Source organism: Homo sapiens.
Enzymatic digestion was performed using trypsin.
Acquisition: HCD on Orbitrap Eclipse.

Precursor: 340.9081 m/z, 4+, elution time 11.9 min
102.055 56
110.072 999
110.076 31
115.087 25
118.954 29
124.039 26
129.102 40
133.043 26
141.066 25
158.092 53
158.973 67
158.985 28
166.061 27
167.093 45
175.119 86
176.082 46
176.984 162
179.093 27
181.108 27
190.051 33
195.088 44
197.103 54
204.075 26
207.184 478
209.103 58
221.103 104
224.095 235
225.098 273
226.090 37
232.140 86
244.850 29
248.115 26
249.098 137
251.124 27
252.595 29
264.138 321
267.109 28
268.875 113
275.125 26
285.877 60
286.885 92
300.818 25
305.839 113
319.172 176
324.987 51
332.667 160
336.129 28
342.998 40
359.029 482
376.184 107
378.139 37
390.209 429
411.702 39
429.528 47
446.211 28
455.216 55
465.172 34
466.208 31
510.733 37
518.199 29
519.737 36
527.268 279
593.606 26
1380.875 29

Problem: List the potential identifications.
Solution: GQHESASHHASGR
Chance of being right: 99%

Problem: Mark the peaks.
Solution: 102.055 imm. E, 110.072 imm. H, 158.092 a2, 175.119 y1, 181.108 int(HA-28), 197.103 int(SH-28), 209.103 int(HA), 225.098 int(SH), 232.140 y2, 249.098 int(HE-18), 251.124 y7^3, 264.138 y5^2, 267.109 int(HE), 275.125 int(HH), 319.172 y3, 332.667 y6^2, 376.184 y7^2, 390.209 y4, 411.702 y8^2, 446.211 y9-18^2, 455.216 y9^2, 510.733 y10-18^2, 519.737 y10^2, 527.268 y5

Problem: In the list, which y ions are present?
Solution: y1, y2, y3, y4, y5, y6, y7, y8, y9 and y10.